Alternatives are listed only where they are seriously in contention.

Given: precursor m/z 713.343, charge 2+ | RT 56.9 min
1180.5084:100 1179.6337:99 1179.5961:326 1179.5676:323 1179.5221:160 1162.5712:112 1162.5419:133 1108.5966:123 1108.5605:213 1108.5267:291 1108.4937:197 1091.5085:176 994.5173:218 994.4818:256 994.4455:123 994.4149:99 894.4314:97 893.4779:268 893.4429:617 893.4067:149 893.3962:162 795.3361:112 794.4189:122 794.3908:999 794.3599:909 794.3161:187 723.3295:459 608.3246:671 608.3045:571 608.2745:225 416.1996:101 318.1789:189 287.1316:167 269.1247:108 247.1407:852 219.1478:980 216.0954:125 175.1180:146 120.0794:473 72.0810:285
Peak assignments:
| m/z | ion |
|---|---|
| 72.08 | imm V |
| 120.08 | imm F |
| 175.12 | y1 |
| 216.10 | int. NT |
| 219.15 | a2 |
| 247.14 | b2 |
| 269.12 | int. ANT-H2O |
| 287.13 | int. ANT |
| 318.18 | b3 |
| 608.32 | y5 |
| 723.33 | y6 |
| 794.39 | y7 |
| 893.44 | y8 |
| 894.43 | y8 13C |
| 994.48 | y9 |
| 1091.51 | y10-NH3 |
| 1108.53 | y10 |
| 1162.54 | y11-NH3 |
| 1179.57 | y11 |
Peptide call: VFANTVADGNYVR - almost certain
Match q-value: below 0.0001; Order taken from the database: V1-F2, G9-V12

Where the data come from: The sample: organism: Lactobacillus reuteri; strain: ATCC 23272; material: cell pellet; time: 60 h growth; medium: MRS broth, anaerobic. Protein cleavage by trypsin. Spectra were acquired on TripleTOF 5600.